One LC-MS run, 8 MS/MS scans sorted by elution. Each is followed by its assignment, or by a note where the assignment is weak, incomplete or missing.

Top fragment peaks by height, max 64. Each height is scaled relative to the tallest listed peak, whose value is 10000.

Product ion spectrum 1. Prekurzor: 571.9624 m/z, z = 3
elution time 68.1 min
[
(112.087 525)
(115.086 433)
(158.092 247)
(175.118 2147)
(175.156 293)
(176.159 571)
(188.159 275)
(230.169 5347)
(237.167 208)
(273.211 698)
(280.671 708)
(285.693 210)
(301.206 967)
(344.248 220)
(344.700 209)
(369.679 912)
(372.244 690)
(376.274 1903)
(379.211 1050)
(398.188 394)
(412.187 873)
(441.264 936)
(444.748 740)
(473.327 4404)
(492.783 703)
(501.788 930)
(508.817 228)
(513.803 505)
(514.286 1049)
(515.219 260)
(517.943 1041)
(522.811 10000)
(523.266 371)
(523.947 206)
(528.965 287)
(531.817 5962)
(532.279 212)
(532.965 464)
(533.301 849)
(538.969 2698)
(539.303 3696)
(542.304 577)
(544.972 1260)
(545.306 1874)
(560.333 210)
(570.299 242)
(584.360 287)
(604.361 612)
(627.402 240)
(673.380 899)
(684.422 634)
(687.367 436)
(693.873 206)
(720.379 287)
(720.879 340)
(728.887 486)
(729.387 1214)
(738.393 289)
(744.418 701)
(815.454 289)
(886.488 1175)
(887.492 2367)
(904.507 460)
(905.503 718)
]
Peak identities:
- Imm-R-NH3, 112.087
- intact tag, 230.169
- y2++, 237.167
- b3++, 280.671
- y3++, 285.693
- b4++, 344.700
- y1, 376.274
- b5-H3PO4++, 379.211
- y2, 473.327
- b9-H3PO4++, 523.266
- precursor-H3PO4+++, 538.969
- precursor-H3PO4+++ M+1, 539.303
- b3, 560.333
- y4, 627.402
- y5, 684.422
Best candidate: [+229.1629]-SSRQS[+79.9663]SSGGPPK[+229.1629] with an M+1 precursor
Assignment confidence: 75%
Other possibilities: [+229.1629]-SSRQSS[+79.9663]SGGPPK[+229.1629] with an M+1 precursor (confidence 5%); [+229.1629]-SSRQSSS[+79.9663]GGPPK[+229.1629] with an M+1 precursor (confidence 5%)

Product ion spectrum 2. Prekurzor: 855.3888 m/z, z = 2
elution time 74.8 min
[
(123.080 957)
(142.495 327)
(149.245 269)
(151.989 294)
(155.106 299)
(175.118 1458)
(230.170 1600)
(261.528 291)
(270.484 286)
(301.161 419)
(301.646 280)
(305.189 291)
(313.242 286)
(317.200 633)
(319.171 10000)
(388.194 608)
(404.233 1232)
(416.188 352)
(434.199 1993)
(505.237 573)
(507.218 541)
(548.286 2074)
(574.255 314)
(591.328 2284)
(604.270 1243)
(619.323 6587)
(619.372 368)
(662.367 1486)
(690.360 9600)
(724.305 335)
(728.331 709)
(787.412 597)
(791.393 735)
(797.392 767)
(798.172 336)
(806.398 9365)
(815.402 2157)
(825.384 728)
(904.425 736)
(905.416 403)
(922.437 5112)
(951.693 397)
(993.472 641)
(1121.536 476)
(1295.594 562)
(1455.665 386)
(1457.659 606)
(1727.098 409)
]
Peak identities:
- y1, 175.118
- intact tag, 230.170
- y3-H2O, 301.161
- b1, 317.200
- y3, 319.171
- b2, 404.233
- y4-H2O, 416.188
- y4, 434.199
- y5, 505.237
- b4, 548.286
- y6-H3PO4, 574.255
- a5, 591.328
- b5, 619.323
- a6, 662.367
- b6, 690.360
- y8-H3PO4, 728.331
- b7, 787.412
- precursor-H3PO4++, 806.398
- y9-H3PO4, 825.384
- y10-H3PO4, 922.437
- y11-H3PO4, 993.472
- y13-H3PO4, 1121.536
- y15-H3PO4, 1295.594
Best candidate: [+229.1629]-SSSGAAPPPGS[+79.9663]AN[+0.9840]GSR
Assignment confidence: 90%

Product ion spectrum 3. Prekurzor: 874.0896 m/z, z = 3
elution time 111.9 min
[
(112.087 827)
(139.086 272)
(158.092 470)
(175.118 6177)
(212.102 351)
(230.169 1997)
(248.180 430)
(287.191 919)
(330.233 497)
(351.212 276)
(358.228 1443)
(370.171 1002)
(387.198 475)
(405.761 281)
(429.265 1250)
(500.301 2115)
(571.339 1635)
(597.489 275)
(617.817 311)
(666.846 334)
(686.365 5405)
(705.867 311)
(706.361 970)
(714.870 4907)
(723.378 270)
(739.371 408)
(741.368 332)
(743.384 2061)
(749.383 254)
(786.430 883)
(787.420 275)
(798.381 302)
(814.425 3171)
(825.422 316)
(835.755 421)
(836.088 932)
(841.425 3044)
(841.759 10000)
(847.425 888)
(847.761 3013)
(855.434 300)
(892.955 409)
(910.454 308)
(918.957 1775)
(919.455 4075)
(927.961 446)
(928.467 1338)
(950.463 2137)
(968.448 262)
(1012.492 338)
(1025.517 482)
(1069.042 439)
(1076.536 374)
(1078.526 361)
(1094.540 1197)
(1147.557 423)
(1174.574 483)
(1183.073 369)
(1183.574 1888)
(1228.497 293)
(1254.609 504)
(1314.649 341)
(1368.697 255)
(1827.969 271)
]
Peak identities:
- Imm-R-NH3, 112.087
- y1-NH3, 158.092
- y1, 175.118
- internal-PN, 212.102
- intact tag, 230.169
- b1, 287.191
- a2, 330.233
- internal-PPR, 351.212
- b2, 358.228
- y3-NH3, 370.171
- y3, 387.198
- b3, 429.265
- b4, 500.301
- b5, 571.339
- y12++, 617.817
- b6, 686.365
- y14-H2O++, 705.867
- y14-NH3++, 706.361
- y14++, 714.870
- y7, 739.371
- b7, 743.384
- y15-H3PO4++, 749.383
- a8, 786.430
- b8, 814.425
- precursor-H3PO4+++, 841.425
- y19-H3PO4++, 918.957
- y10, 950.463
- b10, 1025.517
- y11, 1078.526
- b11-H3PO4, 1094.540
- b24-H3PO4++, 1174.574
- y13-NH3, 1314.649
Best candidate: [+229.1629]-GAAAAN[+0.9840]GAPNS[+79.9663]PPRQPGGPPASPDR
Assignment confidence: 90%

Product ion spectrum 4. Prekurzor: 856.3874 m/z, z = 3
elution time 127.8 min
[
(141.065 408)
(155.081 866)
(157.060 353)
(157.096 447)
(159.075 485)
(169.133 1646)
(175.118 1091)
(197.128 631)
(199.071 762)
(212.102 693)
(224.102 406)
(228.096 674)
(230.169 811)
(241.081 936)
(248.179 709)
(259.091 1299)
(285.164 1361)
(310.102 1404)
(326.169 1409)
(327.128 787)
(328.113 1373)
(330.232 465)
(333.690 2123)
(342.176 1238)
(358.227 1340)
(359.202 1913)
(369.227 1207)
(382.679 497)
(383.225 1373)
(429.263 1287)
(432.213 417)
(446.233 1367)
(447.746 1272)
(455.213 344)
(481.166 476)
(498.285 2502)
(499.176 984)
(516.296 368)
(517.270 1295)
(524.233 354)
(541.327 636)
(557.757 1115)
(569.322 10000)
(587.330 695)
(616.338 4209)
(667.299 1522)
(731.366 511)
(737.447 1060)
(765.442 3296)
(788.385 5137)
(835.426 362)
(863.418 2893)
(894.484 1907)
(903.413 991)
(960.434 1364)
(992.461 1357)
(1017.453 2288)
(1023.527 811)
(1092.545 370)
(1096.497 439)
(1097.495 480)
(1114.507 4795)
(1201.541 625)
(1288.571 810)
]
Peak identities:
- internal-SA-H2O, 141.065
- internal-PG, 155.081
- internal-SA, 159.075
- internal-PV-CO, 169.133
- y1, 175.118
- internal-PV, 197.128
- internal-PGG, 212.102
- intact tag, 230.169
- internal-EE-H2O, 241.081
- internal-EE, 259.091
- internal-PVE, 326.169
- internal-PGGN[+0.9840], 327.128
- a1, 330.232
- y3-NH3, 342.176
- b1, 358.227
- y3, 359.202
- b2, 429.263
- y4, 446.233
- internal-PVEE, 455.213
- b3-H3PO4, 498.285
- internal-PGGN[+0.9840]GD, 499.176
- y5, 517.270
- y12++, 557.757
- b4-H3PO4, 569.322
- y6, 616.338
- b4, 667.299
- y7, 731.366
- b6-H3PO4, 765.442
- y8, 788.385
- a6, 835.426
- b6, 863.418
- b7-H3PO4, 894.484
- y9, 903.413
- y10, 960.434
- b7, 992.461
- y11, 1017.453
- b8-H3PO4, 1023.527
- y12-H2O, 1096.497
- y12-H2O M+1, 1097.495
- y12, 1114.507
- y13, 1201.541
- y14, 1288.571
Best candidate: [+229.1629]-QAS[+79.9663]APVEESASSPGGN[+0.9840]GDVASPSR
Assignment confidence: 90%

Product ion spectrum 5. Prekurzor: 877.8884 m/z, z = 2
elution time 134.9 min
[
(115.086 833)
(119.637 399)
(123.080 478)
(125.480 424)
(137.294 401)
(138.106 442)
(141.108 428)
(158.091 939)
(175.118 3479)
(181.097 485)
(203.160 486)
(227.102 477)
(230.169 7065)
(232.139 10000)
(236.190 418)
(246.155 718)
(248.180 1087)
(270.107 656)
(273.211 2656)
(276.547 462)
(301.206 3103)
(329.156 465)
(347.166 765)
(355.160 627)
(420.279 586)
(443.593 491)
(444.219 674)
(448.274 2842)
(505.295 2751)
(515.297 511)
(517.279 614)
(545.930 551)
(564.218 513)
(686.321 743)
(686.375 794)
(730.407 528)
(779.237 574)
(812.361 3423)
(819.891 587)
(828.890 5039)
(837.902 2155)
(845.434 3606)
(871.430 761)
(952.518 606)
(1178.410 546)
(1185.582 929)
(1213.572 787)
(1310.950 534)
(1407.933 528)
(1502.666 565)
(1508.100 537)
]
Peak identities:
- y1-NH3, 158.091
- y1, 175.118
- intact tag, 230.169
- y2, 232.139
- internal-PN[+0.9840]G, 270.107
- a1, 273.211
- b1, 301.206
- y3-H2O, 329.156
- y3, 347.166
- a2, 420.279
- y4, 444.219
- b2, 448.274
- b3, 505.295
- y8, 686.321
- b6, 730.407
- y10-H3PO4, 812.361
- precursor-H3PO4++, 828.890
- b7, 845.434
- b13-H3PO4, 1213.572
Best candidate: [+229.1629]-AFGPGADGS[+79.9663]GGGAPN[+0.9840]GR
Assignment confidence: 90%

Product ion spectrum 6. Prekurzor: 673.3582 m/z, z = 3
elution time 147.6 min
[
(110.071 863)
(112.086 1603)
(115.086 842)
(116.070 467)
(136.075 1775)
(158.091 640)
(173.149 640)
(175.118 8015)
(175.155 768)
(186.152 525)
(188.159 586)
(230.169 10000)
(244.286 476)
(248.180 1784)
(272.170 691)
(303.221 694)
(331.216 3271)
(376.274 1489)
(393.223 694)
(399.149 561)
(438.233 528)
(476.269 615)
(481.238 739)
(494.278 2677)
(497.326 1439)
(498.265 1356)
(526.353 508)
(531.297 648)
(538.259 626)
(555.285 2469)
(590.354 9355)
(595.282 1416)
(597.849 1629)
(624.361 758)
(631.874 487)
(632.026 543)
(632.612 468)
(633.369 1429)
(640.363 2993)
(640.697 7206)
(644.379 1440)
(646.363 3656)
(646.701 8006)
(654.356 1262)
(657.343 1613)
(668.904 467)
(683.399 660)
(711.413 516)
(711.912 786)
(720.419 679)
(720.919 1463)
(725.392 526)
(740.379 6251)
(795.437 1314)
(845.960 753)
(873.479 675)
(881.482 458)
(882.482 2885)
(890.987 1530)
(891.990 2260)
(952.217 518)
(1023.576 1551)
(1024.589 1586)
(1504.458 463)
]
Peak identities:
- Imm-R-NH3, 112.086
- Imm-Y, 136.075
- y1-NH3, 158.091
- y1, 175.118
- intact tag, 230.169
- a1, 303.221
- b1, 331.216
- b2-H2O, 476.269
- y4-NH3, 481.238
- b2, 494.278
- y4, 498.265
- internal-PK[+229.1629]A, 526.353
- y5-NH3, 538.259
- y5, 555.285
- y9++, 590.354
- b6-H3PO4++, 597.849
- y10-H3PO4++, 631.874
- b7-H3PO4++, 633.369
- precursor-H3PO4+++, 640.363
- precursor-H3PO4+++ M+1, 640.697
- y6, 654.356
- b3, 657.343
- b9-H3PO4++, 711.413
- b9-H3PO4++ M+1, 711.912
- y7, 725.392
- b4-H3PO4, 740.379
Best candidate: [+229.1629]-TYYT[+79.9663]PK[+229.1629]AVGPPER with an M+1 precursor
Assignment confidence: 99%

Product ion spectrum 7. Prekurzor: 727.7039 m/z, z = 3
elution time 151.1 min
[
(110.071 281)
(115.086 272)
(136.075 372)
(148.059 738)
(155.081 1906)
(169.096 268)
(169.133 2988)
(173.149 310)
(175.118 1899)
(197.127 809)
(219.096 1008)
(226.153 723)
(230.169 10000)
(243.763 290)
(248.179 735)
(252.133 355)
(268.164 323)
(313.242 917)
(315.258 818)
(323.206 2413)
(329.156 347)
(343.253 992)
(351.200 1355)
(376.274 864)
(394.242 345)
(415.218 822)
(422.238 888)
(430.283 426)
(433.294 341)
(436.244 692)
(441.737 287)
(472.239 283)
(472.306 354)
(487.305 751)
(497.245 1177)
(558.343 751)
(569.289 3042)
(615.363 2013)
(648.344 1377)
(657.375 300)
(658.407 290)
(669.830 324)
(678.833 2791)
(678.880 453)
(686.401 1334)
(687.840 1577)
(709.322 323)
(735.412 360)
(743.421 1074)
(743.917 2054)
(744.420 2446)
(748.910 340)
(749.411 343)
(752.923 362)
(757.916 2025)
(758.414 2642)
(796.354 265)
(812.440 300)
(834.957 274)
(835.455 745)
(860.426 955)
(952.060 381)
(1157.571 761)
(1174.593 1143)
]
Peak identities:
- y1, 148.059
- y2, 219.096
- intact tag, 230.169
- internal-PGP, 252.133
- internal-PVA, 268.164
- a1, 315.258
- b1, 343.253
- internal-PGPV, 351.200
- y4, 415.218
- internal-PGPVA, 422.238
- b2, 430.283
- y5, 472.239
- b3, 487.305
- b4, 558.343
- y6, 569.289
- b5, 615.363
- a6, 658.407
- b6, 686.401
- b7, 743.421
- b13-H3PO4++, 757.916
- b13-H3PO4++ M+1, 758.414
- b8-H2O, 812.440
- b15-H3PO4++, 834.957
- b12-H3PO4, 1157.571
Best candidate: [+229.1629]-LSGAGAGSSGS[+79.9663]NK[+229.1629]PGPVAE
Assignment confidence: 35%
Other possibilities: [+229.1629]-LSGAGAGS[+79.9663]SGSNK[+229.1629]PGPVAE (confidence 35%); [+229.1629]-LSGAGAGSS[+79.9663]GSNK[+229.1629]PGPVAE (confidence 30%)

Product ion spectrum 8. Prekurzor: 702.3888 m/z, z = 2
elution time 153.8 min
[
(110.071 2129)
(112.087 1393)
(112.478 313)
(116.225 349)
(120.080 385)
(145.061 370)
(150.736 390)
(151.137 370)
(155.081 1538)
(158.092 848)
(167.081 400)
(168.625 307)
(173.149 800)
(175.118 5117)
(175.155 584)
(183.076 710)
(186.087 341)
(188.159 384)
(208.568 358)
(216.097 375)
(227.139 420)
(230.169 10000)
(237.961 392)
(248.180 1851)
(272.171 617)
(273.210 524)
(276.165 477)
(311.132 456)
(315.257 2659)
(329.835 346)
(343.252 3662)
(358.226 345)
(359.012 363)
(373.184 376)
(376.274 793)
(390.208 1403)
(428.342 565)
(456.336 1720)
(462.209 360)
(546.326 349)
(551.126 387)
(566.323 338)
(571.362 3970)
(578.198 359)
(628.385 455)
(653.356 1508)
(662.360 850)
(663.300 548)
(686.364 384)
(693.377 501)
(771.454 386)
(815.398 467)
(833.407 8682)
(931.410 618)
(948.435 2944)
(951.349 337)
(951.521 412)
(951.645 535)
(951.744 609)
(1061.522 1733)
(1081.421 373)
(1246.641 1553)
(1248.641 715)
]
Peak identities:
- Imm-R-NH3, 112.087
- internal-SG, 145.061
- y1-NH3, 158.092
- y1, 175.118
- internal-NT, 216.097
- intact tag, 230.169
- y2, 276.165
- a1, 315.257
- b1, 343.252
- y3-NH3, 373.184
- y3, 390.208
- a2, 428.342
- b2, 456.336
- b3, 571.362
- b4, 628.385
- y6, 663.300
- precursor-H2O++, 693.377
- y8-H2O, 815.398
- y8, 833.407
- y9-NH3, 931.410
- y9, 948.435
- y10, 1061.522
Best candidate: [+229.1629]-LIN[+0.9840]GLSGENTR
Assignment confidence: 99%

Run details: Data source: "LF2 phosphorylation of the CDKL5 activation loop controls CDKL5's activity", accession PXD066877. Sample source (organism): Chlamydomonas reinhardtii. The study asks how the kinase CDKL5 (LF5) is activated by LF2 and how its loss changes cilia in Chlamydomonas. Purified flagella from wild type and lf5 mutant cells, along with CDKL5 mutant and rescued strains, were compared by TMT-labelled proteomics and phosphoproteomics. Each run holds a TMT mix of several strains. Peptides were generated by digestion with trypsin. Acquired with HCD fragmentation.